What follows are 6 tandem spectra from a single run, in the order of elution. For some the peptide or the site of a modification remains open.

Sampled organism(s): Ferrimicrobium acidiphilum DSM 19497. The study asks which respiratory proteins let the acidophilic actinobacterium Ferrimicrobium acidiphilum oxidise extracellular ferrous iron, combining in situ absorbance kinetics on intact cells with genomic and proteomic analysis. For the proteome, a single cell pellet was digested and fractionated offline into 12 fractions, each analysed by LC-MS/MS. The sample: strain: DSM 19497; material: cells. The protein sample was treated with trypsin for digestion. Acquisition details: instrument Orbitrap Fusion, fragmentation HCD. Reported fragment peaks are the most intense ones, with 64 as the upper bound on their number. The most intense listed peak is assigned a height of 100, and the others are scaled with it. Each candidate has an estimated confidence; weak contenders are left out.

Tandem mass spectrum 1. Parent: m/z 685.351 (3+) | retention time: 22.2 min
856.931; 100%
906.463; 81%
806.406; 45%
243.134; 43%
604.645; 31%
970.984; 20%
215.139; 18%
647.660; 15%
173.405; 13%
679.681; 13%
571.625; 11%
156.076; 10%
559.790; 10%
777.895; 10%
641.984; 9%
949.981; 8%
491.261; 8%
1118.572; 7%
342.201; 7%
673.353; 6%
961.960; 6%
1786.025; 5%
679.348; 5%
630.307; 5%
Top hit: IEVTGGEHLHVRPVSEGTH - 0.90
Marked peaks: 156.08 y1; 215.14 a2; 243.13 b2; 342.20 b3; 491.26 y9++; 559.79 y10++; 571.63 y16+++; 604.65 y17+++; 647.66 y18+++; 679.35 parent-H2O+++; 679.68 parent-NH3+++; 777.90 y14++; 806.41 y15++; 856.93 y16++; 906.46 y17++; 970.98 y18++; 1118.57 y10

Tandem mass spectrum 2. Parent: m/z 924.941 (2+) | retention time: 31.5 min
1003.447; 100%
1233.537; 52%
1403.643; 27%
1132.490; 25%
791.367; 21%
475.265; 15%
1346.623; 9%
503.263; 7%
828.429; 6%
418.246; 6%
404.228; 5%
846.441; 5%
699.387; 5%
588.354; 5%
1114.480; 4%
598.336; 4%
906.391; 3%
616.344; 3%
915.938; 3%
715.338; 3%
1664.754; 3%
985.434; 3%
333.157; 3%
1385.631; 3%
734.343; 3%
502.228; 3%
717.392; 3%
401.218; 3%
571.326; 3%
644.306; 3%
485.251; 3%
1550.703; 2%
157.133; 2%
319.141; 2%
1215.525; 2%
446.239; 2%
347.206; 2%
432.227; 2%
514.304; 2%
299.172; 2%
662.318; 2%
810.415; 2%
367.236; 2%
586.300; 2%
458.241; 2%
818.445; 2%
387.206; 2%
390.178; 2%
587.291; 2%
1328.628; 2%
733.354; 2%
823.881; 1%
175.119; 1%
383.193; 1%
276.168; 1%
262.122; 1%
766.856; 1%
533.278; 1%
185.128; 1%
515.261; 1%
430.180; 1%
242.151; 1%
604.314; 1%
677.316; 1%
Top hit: ALGGFGLTEPDGGSDAGATR - 0.99
Marked peaks: 157.13 a2; 175.12 y1; 185.13 b2; 242.15 b3; 262.12 internal GGF; 276.17 y2; 299.17 b4; 319.14 internal GGFG; 347.21 y3; 387.21 y4-NH3; 404.23 y4; 418.25 a5; 446.24 b5; 458.24 y5-NH3; 475.27 y5; 485.25 b6-H2O; 502.23 y11++; 503.26 b6; 588.35 a7; 598.34 b7-H2O; 616.34 b7; 677.32 y7; 699.39 b8-H2O; 717.39 b8; 734.34 y8; 766.86 y16-H2O++; 791.37 y9; 818.45 a9; 823.88 y18-H2O++; 828.43 b9-H2O; 846.44 b9; 906.39 y10; 915.94 parent-H2O++; 985.43 y11-H2O; 1003.45 y11; 1114.48 y12-H2O; 1132.49 y12; 1215.53 y13-H2O; 1233.54 y13; 1328.63 y14-H2O; 1346.62 y14; 1385.63 y15-H2O; 1403.64 y15; 1550.70 y16; 1664.75 y18

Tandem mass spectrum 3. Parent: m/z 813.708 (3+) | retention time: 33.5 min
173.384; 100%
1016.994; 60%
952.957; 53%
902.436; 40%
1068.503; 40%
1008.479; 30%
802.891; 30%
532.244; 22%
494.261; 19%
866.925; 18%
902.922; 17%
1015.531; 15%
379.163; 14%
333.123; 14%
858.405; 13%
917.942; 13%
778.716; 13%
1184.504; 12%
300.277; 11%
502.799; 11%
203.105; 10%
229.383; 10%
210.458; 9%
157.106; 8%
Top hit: DAGYQTAQGTSYKPFYEELDR - 0.90
Marked peaks: 802.89 y13++; 858.41 y14-NH3++; 866.93 y14++; 902.44 y15++; 952.96 y16++; 1008.48 y17-NH3++; 1016.99 y17++; 1068.50 y8

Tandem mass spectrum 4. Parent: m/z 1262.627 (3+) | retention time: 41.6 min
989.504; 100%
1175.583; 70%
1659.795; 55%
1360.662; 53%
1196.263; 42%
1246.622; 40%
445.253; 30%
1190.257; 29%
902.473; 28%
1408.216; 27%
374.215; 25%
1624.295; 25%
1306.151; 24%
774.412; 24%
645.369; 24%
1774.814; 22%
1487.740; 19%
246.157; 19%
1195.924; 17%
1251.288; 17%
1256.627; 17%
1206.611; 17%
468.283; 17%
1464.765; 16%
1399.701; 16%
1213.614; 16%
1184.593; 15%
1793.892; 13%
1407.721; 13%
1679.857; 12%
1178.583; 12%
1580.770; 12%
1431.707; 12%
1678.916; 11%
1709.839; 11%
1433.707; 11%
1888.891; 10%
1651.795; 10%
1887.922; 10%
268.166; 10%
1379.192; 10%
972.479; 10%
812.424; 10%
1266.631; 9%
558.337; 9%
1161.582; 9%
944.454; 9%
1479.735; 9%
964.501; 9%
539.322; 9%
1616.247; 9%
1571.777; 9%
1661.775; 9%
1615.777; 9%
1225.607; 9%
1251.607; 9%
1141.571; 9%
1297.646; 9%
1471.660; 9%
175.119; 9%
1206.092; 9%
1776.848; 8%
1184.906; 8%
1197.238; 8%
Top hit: ISPAVASWC[Carbamidomethyl]GPKPITLGYLDGNGANAWSQESLAQAR - 0.99
Marked peaks: 175.12 y1; 246.16 y2; 268.17 internal PAV; 374.22 y3; 445.25 y4; 468.28 b5; 539.32 b6; 558.34 y5; 645.37 y6; 774.41 y7; 812.42 b8; 902.47 y8; 944.45 y18++; 989.50 y9; 1175.58 y10; 1195.92 y34+++; 1196.26 y34+++ isotope; 1213.61 b24++; 1246.62 y11; 1256.63 parent-H2O+++; 1266.63 y24++; 1297.65 b26-NH3++; 1306.15 b26++; 1360.66 y12; 1379.19 y26++; 1407.72 y27++; 1408.22 y27++ isotope; 1431.71 y13; 1433.71 b28-H2O++; 1464.77 b14; 1487.74 y28++; 1571.78 y29-H2O++; 1580.77 y29++; 1615.78 y30-NH3++; 1624.30 y30++; 1659.80 y16; 1678.92 b16; 1774.81 y17

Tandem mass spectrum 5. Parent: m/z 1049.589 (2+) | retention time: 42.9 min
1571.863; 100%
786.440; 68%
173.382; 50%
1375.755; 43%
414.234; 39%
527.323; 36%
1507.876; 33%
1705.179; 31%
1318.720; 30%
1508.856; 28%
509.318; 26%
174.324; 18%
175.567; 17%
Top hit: LAITGAPVGPPLFTSM[Oxidation]AILGR - 0.60
Marked peaks: 509.32 b6-H2O; 527.32 b6; 786.44 y15++; 1318.72 y12; 1375.76 y13; 1507.88 y15-CH4SO; 1571.86 y15

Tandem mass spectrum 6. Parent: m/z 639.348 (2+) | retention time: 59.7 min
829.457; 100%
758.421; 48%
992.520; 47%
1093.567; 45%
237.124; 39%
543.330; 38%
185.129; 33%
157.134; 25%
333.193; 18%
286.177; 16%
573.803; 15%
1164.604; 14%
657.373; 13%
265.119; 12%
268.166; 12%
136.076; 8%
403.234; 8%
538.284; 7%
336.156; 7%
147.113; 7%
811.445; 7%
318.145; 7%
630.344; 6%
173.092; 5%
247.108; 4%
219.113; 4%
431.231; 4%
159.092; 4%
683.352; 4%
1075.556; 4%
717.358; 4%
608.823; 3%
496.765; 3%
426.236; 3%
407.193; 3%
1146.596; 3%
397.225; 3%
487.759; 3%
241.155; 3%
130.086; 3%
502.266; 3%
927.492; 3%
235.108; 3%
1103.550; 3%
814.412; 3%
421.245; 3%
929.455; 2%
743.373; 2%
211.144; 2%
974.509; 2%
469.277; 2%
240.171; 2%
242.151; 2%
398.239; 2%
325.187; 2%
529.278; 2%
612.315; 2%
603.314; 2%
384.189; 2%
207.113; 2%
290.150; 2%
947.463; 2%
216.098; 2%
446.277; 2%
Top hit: LATYATNPLWK - 0.99
Marked peaks: 130.09 y1-NH3; 136.08 imm. Y; 147.11 y1; 157.13 a2; 159.09 imm. W; 173.09 internal AT; 185.13 b2; 207.11 internal YA-CO; 211.14 internal PL; 216.10 internal TN; 235.11 internal YA; 237.12 internal TY-CO; 247.11 internal TY-H2O; 265.12 internal TY; 268.17 b3-H2O; 286.18 b3; 318.15 internal ATY-H2O; 325.19 internal NPL; 333.19 y2; 336.16 internal ATY; 384.19 internal ATNP; 397.23 internal PLW; 407.19 internal ATYA; 426.24 internal TNPL; 431.23 b4-H2O; 446.28 y3; 487.76 y8-H2O++; 496.77 y8++; 502.27 b5-H2O; 538.28 y9-H2O++; 543.33 y4; 573.80 y10-H2O++; 603.31 b6-H2O; 630.34 parent-H2O++; 657.37 y5; 717.36 b7-H2O; 758.42 y6; 811.45 y7-H2O; 814.41 b8-H2O; 829.46 y7; 927.49 b9-H2O; 974.51 y8-H2O; 992.52 y8; 1075.56 y9-H2O; 1093.57 y9; 1146.60 y10-H2O; 1164.60 y10